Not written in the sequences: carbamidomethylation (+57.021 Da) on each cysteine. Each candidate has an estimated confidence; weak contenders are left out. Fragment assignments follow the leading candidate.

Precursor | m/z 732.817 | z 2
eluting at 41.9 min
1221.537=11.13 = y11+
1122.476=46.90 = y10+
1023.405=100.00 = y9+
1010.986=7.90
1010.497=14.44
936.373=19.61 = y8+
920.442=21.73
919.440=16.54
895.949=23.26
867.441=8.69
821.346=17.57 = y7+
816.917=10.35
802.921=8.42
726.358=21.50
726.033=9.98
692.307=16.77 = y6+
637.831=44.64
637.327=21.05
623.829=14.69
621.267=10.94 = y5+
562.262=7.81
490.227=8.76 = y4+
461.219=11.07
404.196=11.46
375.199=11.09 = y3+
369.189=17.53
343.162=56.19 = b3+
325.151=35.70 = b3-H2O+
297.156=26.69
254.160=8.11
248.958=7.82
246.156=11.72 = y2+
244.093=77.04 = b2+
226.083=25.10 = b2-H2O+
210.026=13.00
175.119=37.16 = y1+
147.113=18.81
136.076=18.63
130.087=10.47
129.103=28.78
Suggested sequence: ENVVSDEAMDEAR - 99%
Chemical formula: C57H93N17O26S; Matched intensity: 55%; Protein: protochlorophyllide reductase (POR, D8LBZ8); Residues: 366-378; Protein's organism: Ectocarpus siliculosus; Precursor neutral mass: 1463.619 Da

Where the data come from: The material is from Ectocarpus siliculosus. Recorded for this sample: strain: Ec32; material: histones from isolated nuclei; extract: acid-extracted histones, SDS-PAGE gel band, protease digest. Cleaved with trypsin. The peptide ions were fragmented by HCD; the mass spectrometer was Q Exactive HF-X.